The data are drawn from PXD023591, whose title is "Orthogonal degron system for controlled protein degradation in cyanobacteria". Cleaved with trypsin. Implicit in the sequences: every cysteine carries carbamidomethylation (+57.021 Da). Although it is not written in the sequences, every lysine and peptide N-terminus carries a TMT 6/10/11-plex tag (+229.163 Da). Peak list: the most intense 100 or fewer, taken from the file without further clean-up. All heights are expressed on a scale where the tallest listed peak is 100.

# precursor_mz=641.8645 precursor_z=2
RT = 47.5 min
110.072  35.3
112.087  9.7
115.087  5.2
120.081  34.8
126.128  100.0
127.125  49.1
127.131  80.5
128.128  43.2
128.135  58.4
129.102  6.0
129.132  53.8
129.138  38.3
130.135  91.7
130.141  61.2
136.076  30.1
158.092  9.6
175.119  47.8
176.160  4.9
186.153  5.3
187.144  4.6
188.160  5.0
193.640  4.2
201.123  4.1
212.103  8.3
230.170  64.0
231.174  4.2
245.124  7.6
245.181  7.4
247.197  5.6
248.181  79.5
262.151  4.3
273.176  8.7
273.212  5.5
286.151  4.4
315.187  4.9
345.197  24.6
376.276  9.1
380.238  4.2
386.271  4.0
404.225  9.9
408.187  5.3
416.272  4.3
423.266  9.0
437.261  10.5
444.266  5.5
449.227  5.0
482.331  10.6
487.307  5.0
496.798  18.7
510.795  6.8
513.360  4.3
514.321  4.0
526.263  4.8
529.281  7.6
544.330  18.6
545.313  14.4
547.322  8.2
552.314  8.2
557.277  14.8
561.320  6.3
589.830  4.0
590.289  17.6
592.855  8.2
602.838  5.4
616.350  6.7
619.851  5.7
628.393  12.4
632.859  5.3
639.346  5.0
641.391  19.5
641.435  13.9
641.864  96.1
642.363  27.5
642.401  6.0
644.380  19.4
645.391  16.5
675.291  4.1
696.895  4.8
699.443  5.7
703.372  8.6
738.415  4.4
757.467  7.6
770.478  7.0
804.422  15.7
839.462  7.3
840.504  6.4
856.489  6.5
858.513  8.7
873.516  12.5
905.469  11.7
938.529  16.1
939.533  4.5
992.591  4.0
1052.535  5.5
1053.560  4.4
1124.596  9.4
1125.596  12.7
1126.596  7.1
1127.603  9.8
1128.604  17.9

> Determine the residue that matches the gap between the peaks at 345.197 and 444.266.
Here the gap is 99.069, a match for valine (V) with its residue mass of 99.068.

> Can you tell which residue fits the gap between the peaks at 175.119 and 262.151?
The residue matching the gap of 87.032 is serine (S), residue mass 87.032.

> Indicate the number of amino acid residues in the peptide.
Number of residues: 9.

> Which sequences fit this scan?
DVTVLTYSR [very high]

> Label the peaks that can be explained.
y1 = 175.119, y2 = 262.151, y4 = 526.263, y5 = 639.346, y6 = 738.415, y7 = 839.462, y8 = 938.529, b1 = 345.197, b2 = 444.266, b3 = 545.313, b4 = 644.380, b5 = 757.467, b6 = 858.513, y1-NH3 = 158.092, y2-NH3 = 245.124, y3-NH3 = 408.187, b6-H2O = 840.504, a2 = 416.272, precursor-H2O++ = 632.859, precursor++ = 641.864, immonium R-NH3 = 112.087, immonium Y = 136.076, tag ion = 230.170, tag reporter = 126.128, tag reporter = 127.125, tag reporter = 127.131, tag reporter = 128.128, tag reporter = 128.135, tag reporter = 129.132, tag reporter = 129.138, tag reporter = 130.135, tag reporter = 130.141, tag ion 13C = 231.174, precursor++ 13C = 642.363, y8 13C = 939.533